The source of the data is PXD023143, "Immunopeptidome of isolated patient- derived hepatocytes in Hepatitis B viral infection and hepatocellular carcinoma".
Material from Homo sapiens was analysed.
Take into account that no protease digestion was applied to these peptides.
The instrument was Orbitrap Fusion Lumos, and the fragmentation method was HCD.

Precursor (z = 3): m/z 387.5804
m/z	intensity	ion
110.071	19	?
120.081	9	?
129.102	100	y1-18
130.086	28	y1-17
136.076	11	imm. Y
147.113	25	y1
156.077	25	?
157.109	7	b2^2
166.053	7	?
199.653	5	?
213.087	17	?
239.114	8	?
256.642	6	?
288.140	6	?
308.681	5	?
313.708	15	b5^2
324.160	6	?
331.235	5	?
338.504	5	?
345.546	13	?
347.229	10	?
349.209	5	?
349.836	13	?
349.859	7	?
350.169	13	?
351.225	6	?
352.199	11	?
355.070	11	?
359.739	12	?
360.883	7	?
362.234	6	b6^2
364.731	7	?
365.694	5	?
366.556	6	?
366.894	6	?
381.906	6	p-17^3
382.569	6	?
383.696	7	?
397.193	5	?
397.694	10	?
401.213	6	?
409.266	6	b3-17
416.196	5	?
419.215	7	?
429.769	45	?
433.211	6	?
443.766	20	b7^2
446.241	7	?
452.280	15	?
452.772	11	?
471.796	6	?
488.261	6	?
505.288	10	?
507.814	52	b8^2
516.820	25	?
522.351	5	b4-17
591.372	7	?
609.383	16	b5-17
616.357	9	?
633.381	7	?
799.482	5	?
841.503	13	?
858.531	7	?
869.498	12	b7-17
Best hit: RRLISPYKK [very strong, 99%]
Theoretical neutral mass: 1159.7190 Da | Precursor error: +0.4 ppm | Matched intensity: 39% | Cleavages seen: 5 of 8 | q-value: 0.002 | Protein's organism: Homo sapiens